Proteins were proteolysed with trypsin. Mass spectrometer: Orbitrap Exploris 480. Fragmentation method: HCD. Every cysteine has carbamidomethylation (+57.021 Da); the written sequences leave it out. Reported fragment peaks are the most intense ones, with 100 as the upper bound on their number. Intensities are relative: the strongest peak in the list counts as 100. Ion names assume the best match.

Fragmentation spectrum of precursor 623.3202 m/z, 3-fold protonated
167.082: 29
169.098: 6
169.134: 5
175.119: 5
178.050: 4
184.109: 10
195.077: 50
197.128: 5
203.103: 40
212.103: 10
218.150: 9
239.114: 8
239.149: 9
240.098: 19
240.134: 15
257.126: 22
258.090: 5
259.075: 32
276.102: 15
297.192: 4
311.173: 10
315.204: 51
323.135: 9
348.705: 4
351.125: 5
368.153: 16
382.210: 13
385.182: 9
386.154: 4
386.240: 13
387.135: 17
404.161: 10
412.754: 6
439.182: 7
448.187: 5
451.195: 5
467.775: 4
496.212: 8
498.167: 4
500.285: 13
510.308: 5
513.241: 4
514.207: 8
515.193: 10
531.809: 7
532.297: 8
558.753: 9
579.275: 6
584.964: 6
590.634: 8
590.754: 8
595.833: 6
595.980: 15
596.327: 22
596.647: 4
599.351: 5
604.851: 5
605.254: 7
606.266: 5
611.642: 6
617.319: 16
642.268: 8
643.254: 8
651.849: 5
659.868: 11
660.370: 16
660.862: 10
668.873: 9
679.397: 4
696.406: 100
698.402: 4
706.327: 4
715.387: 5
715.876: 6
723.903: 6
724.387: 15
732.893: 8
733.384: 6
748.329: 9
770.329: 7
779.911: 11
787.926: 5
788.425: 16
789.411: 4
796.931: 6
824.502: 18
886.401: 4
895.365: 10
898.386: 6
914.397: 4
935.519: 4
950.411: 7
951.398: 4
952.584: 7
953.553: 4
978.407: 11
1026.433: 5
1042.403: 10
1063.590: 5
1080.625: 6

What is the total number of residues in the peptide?
Residue count: 16.

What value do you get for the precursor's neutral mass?
The neutral mass is 1866.939 Da, from (m/z − 1.00728) × 3.

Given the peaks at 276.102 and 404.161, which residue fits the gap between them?
A difference of 128.059 is observed; it matches glutamine (Q), residue mass 128.059.

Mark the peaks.
218.15 is y2+, 315.20 is y3+, 386.24 is y4+, 500.29 is y5+, 599.35 is y6+, 696.41 is y7+, 348.71 is y7++, 824.50 is y8+, 412.75 is y8++, 1080.63 is y10+, 668.87 is y12++, 796.93 is y14++, 276.10 is b2+, 404.16 is b3+, 297.19 is y3-H2O+, 1063.59 is y10-NH3+, 532.30 is y10-NH3++, 596.33 is y11-NH3++, 724.39 is y13-NH3++, 788.43 is y14-NH3++, 212.10 is b2-CH4SO+, 258.09 is b2-H2O+, 259.08 is b2-NH3+, 386.15 is b3-H2O+, 387.14 is b3-NH3+, 514.21 is b4-H2O+, 515.19 is b4-NH3+, 642.27 is b5-H2O+, 643.25 is b5-NH3+, 770.33 is b6-H2O+, 898.39 is b7-H2O+, 617.32 is precursor-H2O+++, 169.10 is int AP, 169.13 is int PV-CO, 197.13 is int PV, 240.13 is int APA, 257.13 is int QQ, 311.17 is int PVN, 382.21 is int PVNA, 385.18 is int QQQ, 513.24 is int QQQQ

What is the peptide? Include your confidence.
QM(ox)QQQQQQKPVNAPAK (0.99)

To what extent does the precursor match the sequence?
The m/z calculates to 623.3196, so the error is +0.9 ppm.

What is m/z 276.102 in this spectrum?
The peak at m/z 276.102 is b2+: the first 2 residues (QM), charge 1+.

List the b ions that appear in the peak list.
b2 and b3.